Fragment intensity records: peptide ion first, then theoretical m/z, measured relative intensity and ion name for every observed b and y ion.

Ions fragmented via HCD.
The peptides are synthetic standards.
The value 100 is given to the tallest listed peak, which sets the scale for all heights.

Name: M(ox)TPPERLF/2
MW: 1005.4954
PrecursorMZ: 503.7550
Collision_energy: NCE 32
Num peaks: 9
166.086 3 y1
249.090 19 b2
331.187 6 y5++
379.713 63 y6++
435.271 3 y3
564.314 4 y4
661.367 64 y5
758.420 100 y6
859.467 3 y7

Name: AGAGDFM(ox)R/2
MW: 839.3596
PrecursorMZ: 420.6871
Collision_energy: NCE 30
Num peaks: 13
129.066 83 b2
175.119 22 y1
200.103 11 b3
257.124 2 b4
292.628 2 y4++
321.139 4 y5++
322.154 10 y2
356.658 9 y6++
469.223 38 y3
584.250 27 y4
641.271 100 y5
712.308 21 y6
769.330 31 y7

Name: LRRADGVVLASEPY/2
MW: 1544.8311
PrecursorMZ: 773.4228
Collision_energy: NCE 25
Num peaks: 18
182.081 3 y1
270.192 1 b2
279.134 46 y2
408.177 2 y3
426.294 2 b3
434.262 2 b8++
490.804 6 b9++
526.322 8 b10++
566.246 1 y5
569.838 7 b11++
612.358 35 b5
634.359 100 b12++
679.330 2 y6
682.886 10 b13++
716.881 4 y13++
867.516 1 b8
934.488 4 y9
1267.712 6 b12

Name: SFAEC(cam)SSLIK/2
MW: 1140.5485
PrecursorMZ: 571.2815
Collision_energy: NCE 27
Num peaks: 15
147.113 10 y1
235.108 55 b2
260.197 5 y2
306.145 17 b3
354.191 2 y6++
373.281 2 y3
418.713 2 y7++
435.187 4 b4
454.231 11 y8++
460.313 4 y4
527.766 7 y9++
547.345 9 y5
707.376 30 y6
836.418 35 y7
907.455 100 y8